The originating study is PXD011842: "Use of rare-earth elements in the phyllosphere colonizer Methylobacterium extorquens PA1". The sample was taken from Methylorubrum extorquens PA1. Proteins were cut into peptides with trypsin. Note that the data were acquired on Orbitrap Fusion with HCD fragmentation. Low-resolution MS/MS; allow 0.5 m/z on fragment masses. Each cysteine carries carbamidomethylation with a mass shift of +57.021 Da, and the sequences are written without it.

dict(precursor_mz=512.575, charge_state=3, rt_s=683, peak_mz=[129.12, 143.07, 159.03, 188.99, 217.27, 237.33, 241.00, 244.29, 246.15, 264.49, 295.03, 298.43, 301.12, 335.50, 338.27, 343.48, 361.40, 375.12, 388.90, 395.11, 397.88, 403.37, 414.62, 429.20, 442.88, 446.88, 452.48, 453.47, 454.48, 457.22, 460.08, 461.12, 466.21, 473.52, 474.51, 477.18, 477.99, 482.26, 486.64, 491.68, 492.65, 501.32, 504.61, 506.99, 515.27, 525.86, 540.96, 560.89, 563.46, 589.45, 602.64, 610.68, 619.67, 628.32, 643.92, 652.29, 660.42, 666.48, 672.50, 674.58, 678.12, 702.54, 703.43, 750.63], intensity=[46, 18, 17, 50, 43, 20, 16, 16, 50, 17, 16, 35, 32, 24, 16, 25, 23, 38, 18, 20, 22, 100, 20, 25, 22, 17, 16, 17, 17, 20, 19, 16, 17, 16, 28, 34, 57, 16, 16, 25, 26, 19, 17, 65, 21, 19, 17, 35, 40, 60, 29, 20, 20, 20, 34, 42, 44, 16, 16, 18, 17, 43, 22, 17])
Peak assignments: 361.40 y3, 474.51 y4, 602.64 y5, 660.42 y11 2+, 217.27 b2, 506.99 parent-H2O 3+
Sequence: SEDKAM[Oxidation]QQQIEGR (90%)
Mods: oxidation on M6
Formula: C60H102N20O25S
Intensity explained: 13%
Bond coverage: 4 of 12
Precursor neutral mass: 1534.703 Da
Residues whose order the peaks leave open: S1-E2, D3-Q8, E11-R13